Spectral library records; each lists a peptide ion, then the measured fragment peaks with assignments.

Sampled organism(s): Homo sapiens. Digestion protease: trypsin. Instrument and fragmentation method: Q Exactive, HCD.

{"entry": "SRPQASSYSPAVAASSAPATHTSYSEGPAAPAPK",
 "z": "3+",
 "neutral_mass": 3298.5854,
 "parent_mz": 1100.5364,
 "MZ": [122.316, 122.353, 122.390, 129.102, 169.097, 226.155, 244.165, 248.160, 412.255, 483.292, 566.772, 616.306, 651.382, 651.824, 687.342, 706.842, 708.403, 757.366, 801.388, 810.428, 832.405, 832.907, 841.411, 877.425, 924.478, 958.985, 959.487, 964.450, 976.985, 987.474, 1013.495, 1063.517, 1087.540, 1088.536, 1091.553, 1092.063, 1094.533, 1094.864, 1132.536, 1174.571, 1189.062, 1231.607, 1270.568, 1275.620, 1296.604, 1297.100, 1302.642, 1325.118, 1325.612, 1373.676, 1382.738, 1409.156, 1409.656, 1412.676, 1431.182, 1444.675, 1445.175, 1514.723, 1529.223, 1590.780, 1618.779, 1661.764, 1681.818, 1682.820],
 "abundance": [2925, 2602, 1465, 1278, 1411, 1700, 10000, 1357, 9908, 1855, 2900, 3321, 1291, 5233, 2906, 1684, 3125, 1606, 1798, 3760, 1434, 1600, 7733, 2833, 2246, 1940, 5012, 4696, 1333, 1462, 1734, 1623, 1519, 1595, 1869, 4575, 1922, 8258, 3058, 3733, 1296, 3221, 2096, 4504, 1298, 2829, 1701, 1333, 2500, 1598, 5583, 1519, 3152, 2206, 1498, 2777, 7733, 1411, 4354, 1603, 6571, 1520, 6117, 6908],
 "ann": ["", "", "", "y1-H2O", "int(PA)", "y2-H2O", "y2", "", "y4", "y5", "b11++", "b12++", "y7", "b13++", "b14++", "y14++", "y8", "y15++", "", "", "y17-H2O++", "y17-H2O++ iso1", "y17++", "", "y10", "", "", "b9", "", "", "", "b22++", "y11", "y11 iso1", "", "", "precursor-H2O+++", "precursor-NH3+++", "b11", "y12", "", "b12", "", "y13", "b26++", "b26++ iso1", "b13", "b27++", "b27++ iso1", "b14", "", "b29++", "b29++ iso1", "y14", "", "b30++", "b30++ iso1", "", "", "a17", "b17", "", "y17", "y17 iso1"]}
ID confidence: secure, 99%

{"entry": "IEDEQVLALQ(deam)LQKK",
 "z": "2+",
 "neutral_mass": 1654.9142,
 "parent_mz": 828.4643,
 "MZ": [101.071, 102.055, 110.071, 129.102, 130.086, 147.112, 175.119, 215.139, 217.082, 226.118, 228.134, 239.150, 240.097, 240.134, 242.149, 243.133, 245.076, 257.160, 258.108, 262.103, 275.207, 314.170, 339.166, 355.124, 356.108, 357.175, 358.160, 373.134, 374.117, 385.254, 386.237, 403.265, 427.254, 459.207, 472.202, 484.166, 487.201, 502.176, 504.228, 516.349, 555.310, 583.234, 585.287, 597.249, 601.245, 615.261, 645.390, 705.348, 707.398, 714.328, 758.474, 771.921, 781.400, 785.364, 898.448, 941.611, 942.596, 1040.683, 1041.664, 1152.697, 1169.721, 1298.766, 1396.767, 1413.791],
 "abundance": [777, 608, 997, 2942, 690, 1143, 623, 3804, 565, 476, 448, 535, 677, 844, 884, 3577, 2142, 651, 740, 511, 1675, 472, 546, 441, 673, 445, 2979, 2554, 974, 590, 558, 1553, 1025, 556, 1036, 845, 1364, 1290, 782, 2886, 515, 569, 453, 490, 1403, 1443, 2153, 491, 926, 1541, 2920, 666, 489, 536, 825, 886, 10000, 428, 4600, 921, 2010, 742, 442, 2377],
 "ann": ["imm(Q)", "imm(E)", "", "y1-H2O", "y1-NH3", "y1", "", "a2", "int(ED-CO)", "", "int(QV)", "", "int(EQ-H2O)", "", "int(LQ)", "b2", "int(ED)", "int(QK)", "int(EQ)", "", "y2", "int(ALQ(deam))", "int(EQV-H2O)", "int(DEQ-H2O)", "int(EDE-H2O)", "int(EQV)", "b3", "int(DEQ)", "int(EDE)", "y3-H2O", "y3-NH3", "y3", "int(LALQ(deam))", "a4", "int(DEQV)", "", "b4", "int(EDEQ)", "", "y4", "", "", "", "b5-H2O", "", "b5", "y5", "", "y12++", "b6", "y6", "y13++", "", "", "b8", "", "y8", "", "y9", "y10-NH3", "y10", "y11", "y12-NH3", "y12"]}
ID confidence: secure, 99%

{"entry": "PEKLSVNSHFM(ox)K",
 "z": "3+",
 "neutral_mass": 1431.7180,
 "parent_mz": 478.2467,
 "MZ": [110.071, 115.087, 120.081, 129.102, 130.086, 136.076, 147.113, 155.081, 158.092, 159.113, 175.119, 199.108, 209.139, 227.102, 230.150, 237.134, 240.134, 258.144, 294.146, 303.880, 304.691, 313.697, 332.208, 355.197, 365.192, 371.229, 377.217, 379.208, 385.255, 412.230, 441.216, 450.279, 451.237, 456.913, 460.260, 468.281, 468.772, 469.264, 482.763, 491.224, 496.759, 539.769, 543.324, 571.818, 578.272, 601.307, 603.816, 665.304, 672.309, 709.400, 715.351, 752.440, 769.894, 779.347, 780.434, 797.459, 798.452, 840.469, 841.408, 878.420, 901.449, 965.448, 1014.534, 1078.529],
 "abundance": [3237, 629, 1786, 10000, 1261, 976, 1573, 555, 691, 776, 3606, 3904, 1421, 2137, 586, 1556, 2286, 728, 715, 701, 883, 1512, 617, 824, 520, 715, 773, 518, 881, 645, 1258, 729, 513, 800, 585, 824, 763, 3882, 550, 823, 612, 685, 1943, 868, 792, 911, 875, 910, 508, 583, 1299, 1068, 557, 1354, 1624, 518, 562, 1644, 557, 583, 1701, 1497, 1332, 897],
 "ann": ["imm(H)", "", "imm(F)", "y1-H2O", "y1-NH3", "", "y1", "", "", "", "", "a2", "", "b2", "y2-CH4SO", "", "", "", "y2", "", "", "", "", "b3", "", "int(EKL)", "y3-CH4SO", "", "", "", "y3", "", "", "precursor-CH4SO+++", "", "b4", "", "", "", "", "b9++", "y9++", "", "y10-CH4SO++", "y4", "y5-CH4SO", "y10++", "y5", "", "", "y6-CH4SO", "", "", "y6", "", "", "", "", "", "y7", "y8-CH4SO", "y8", "y9-CH4SO", "y9"]}
ID confidence: secure, 99%

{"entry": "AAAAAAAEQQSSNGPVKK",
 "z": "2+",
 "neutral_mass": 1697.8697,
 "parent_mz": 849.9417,
 "MZ": [115.086, 129.102, 141.403, 143.081, 147.112, 169.097, 208.798, 214.118, 240.134, 257.160, 275.209, 285.155, 294.147, 303.882, 311.170, 313.151, 328.197, 356.192, 382.207, 399.234, 427.229, 453.245, 470.272, 471.329, 485.236, 498.266, 528.349, 556.272, 592.307, 627.309, 636.829, 642.395, 672.346, 687.402, 707.865, 725.350, 729.421, 743.385, 778.903, 786.433, 796.341, 806.975, 816.456, 840.935, 841.429, 926.501, 927.486, 944.513, 1054.563, 1055.545, 1072.571, 1183.601, 1201.459, 1201.614, 1215.590, 1254.646, 1255.631, 1272.650, 1325.677, 1326.666, 1343.689, 1397.703, 1414.724, 1485.764],
 "abundance": [825, 2054, 289, 2215, 817, 1575, 824, 7911, 1782, 2261, 1178, 7892, 335, 309, 3185, 320, 2686, 7618, 2118, 1646, 5838, 751, 304, 980, 304, 2161, 2202, 904, 291, 1646, 920, 825, 1345, 4637, 2011, 300, 1595, 1994, 1634, 4882, 685, 633, 3564, 645, 1685, 624, 1363, 2430, 342, 2374, 3656, 1220, 317, 7599, 305, 657, 882, 10000, 270, 894, 7318, 696, 4344, 760],
 "ann": ["a2", "y1-H2O", "", "b2", "y1", "", "", "b3", "", "a4", "y2", "b4", "", "", "", "", "a5", "b5", "", "a6", "b6", "", "a7", "y4", "", "b7", "y5", "", "y11-H2O++", "b8", "y12++", "y6", "y13++", "", "y14++", "", "y7", "y15++", "y16++", "", "", "", "y8", "precursor-H2O++", "precursor-NH3++", "y9-H2O", "y9-NH3", "y9", "y10-H2O", "y10-NH3", "y10", "y11-H2O", "", "y11", "", "y12-H2O", "y12-NH3", "y12", "y13-H2O", "y13-NH3", "y13", "y14-NH3", "y14", "y15"]}
ID confidence: secure, 99%

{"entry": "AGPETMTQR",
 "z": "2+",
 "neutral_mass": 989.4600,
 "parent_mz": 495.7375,
 "MZ": [101.071, 102.055, 110.071, 112.087, 115.087, 127.087, 129.066, 129.102, 130.086, 143.118, 147.113, 155.081, 171.076, 175.119, 191.103, 199.071, 199.107, 199.180, 205.101, 215.139, 216.134, 226.119, 226.155, 227.102, 240.098, 240.619, 241.081, 243.134, 272.135, 283.163, 284.124, 297.161, 403.729, 404.228, 409.194, 422.702, 431.707, 452.259, 452.757, 480.231, 508.272, 535.265, 565.321, 575.789, 576.290, 584.302, 593.314, 611.317, 636.312, 648.350, 678.397, 691.865, 747.334, 756.392, 765.354, 806.451, 807.452, 820.418, 846.398, 862.404, 876.428, 884.935, 903.505, 904.506],
 "abundance": [1831, 2240, 3223, 1141, 908, 1447, 1844, 9365, 1331, 935, 1395, 1439, 803, 5601, 3062, 1111, 2487, 897, 3052, 1177, 801, 1122, 963, 3411, 1175, 1692, 889, 1060, 2443, 779, 988, 980, 1713, 3606, 5142, 2788, 5210, 3467, 7554, 4775, 1388, 3542, 1113, 829, 916, 1907, 2268, 854, 10000, 1013, 776, 1245, 1984, 776, 6221, 1885, 2581, 995, 894, 1608, 899, 938, 1433, 2808],
 "ann": ["a2", "imm(E)", "", "imm(R-NH3)", "", "", "b2", "", "", "", "", "", "", "y1", "", "", "", "", "", "", "", "b3", "", "", "", "", "", "", "", "", "int(GPE)", "", "", "y3", "", "y7-H2O++", "y7++", "", "", "", "", "y4", "", "", "", "", "", "", "y5", "", "", "", "", "", "y6", "", "", "", "", "y7", "", "", "", ""]}
ID confidence: secure, 99%

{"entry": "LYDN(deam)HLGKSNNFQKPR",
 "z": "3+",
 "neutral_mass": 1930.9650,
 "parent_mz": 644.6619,
 "MZ": [110.071, 120.081, 129.102, 130.086, 133.043, 136.075, 147.112, 175.119, 240.134, 249.159, 251.150, 253.092, 271.139, 272.171, 277.154, 303.879, 338.200, 356.228, 368.119, 374.202, 384.223, 400.265, 452.700, 453.205, 475.927, 481.203, 496.252, 528.323, 551.290, 552.277, 552.612, 579.801, 588.315, 601.290, 606.965, 616.271, 628.344, 629.296, 632.984, 636.346, 636.840, 638.656, 638.987, 675.391, 704.872, 713.386, 757.353, 762.393, 770.904, 789.432, 790.420, 819.407, 819.902, 820.401, 828.414, 900.939, 901.433, 903.474, 909.945, 990.509, 1048.514, 1090.528, 1175.624, 1289.704],
 "abundance": [4749, 2024, 9619, 659, 1091, 9854, 1775, 2932, 846, 10000, 1694, 1593, 4353, 4968, 2046, 2057, 990, 1293, 2120, 638, 617, 3184, 592, 645, 1907, 1042, 585, 5840, 1022, 593, 3035, 625, 3208, 1392, 3684, 1478, 655, 556, 626, 580, 581, 1328, 3228, 7656, 1344, 3369, 603, 1019, 2305, 1752, 1598, 1393, 2634, 3049, 7339, 578, 2761, 1283, 5503, 3613, 588, 652, 2983, 1047],
 "ann": ["imm(H)", "imm(F)", "", "", "", "imm(Y)", "", "y1", "", "a2", "int(HL)", "int(N(deam)H)", "", "y2", "b2", "", "y5++", "", "int(DN(deam)H)", "", "", "y3", "", "", "", "int(DN(deam)HL)", "", "y4", "y9-NH3++", "", "y14+++", "y10-NH3++", "y10++", "", "y15+++", "", "", "b11++", "", "y11-NH3++", "", "precursor-H2O+++", "precursor-NH3+++", "y5", "y12-NH3++", "y12++", "b6", "y13-NH3++", "y13++", "y6", "", "y14-H2O++", "y14-NH3++", "y14-NH3++ iso1", "y14++", "y15-H2O++", "y15-NH3++", "y7", "y15++", "y8", "", "", "y10", ""]}
ID confidence: secure, 98%